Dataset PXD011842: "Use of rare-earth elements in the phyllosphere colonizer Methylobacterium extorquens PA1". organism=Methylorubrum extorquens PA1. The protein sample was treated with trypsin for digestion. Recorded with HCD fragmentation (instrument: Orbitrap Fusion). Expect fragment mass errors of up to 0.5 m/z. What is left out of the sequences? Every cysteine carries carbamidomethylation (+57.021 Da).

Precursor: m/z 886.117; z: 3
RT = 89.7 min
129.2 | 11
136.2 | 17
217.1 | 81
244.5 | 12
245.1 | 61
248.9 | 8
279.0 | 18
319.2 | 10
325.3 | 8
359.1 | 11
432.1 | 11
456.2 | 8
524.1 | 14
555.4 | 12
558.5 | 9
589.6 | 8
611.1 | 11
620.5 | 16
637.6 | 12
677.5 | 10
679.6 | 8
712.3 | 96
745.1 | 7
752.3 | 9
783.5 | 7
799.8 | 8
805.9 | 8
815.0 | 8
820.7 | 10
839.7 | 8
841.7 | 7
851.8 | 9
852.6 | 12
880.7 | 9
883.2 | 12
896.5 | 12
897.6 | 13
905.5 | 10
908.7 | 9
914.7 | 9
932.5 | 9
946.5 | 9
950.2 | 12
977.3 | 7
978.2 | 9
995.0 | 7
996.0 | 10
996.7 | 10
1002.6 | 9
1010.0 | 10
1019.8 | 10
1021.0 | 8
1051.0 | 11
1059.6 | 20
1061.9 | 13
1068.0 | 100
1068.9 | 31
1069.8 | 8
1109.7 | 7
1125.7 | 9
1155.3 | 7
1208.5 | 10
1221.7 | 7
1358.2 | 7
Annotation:
136.2 Y immonium
217.1 a2
245.1 b2
319.2 y3
432.1 y4
456.2 y8++
555.4 y10++
677.5 y12++
679.6 y18+++
712.3 y19+++
783.5 y14++
978.2 b8
1010.0 y18-H2O++
1068.0 y19++
1109.7 y10
Shortlist:
1) MLYDPPNFLVLDEPTNHLDIATK, 90%
Molecular formula: C121H186N28O37S; Theoretical neutral mass: 2655.3254 Da; Matched intensity: 47%; Cleavages seen: 10 of 22; Observed mass: 2655.329 Da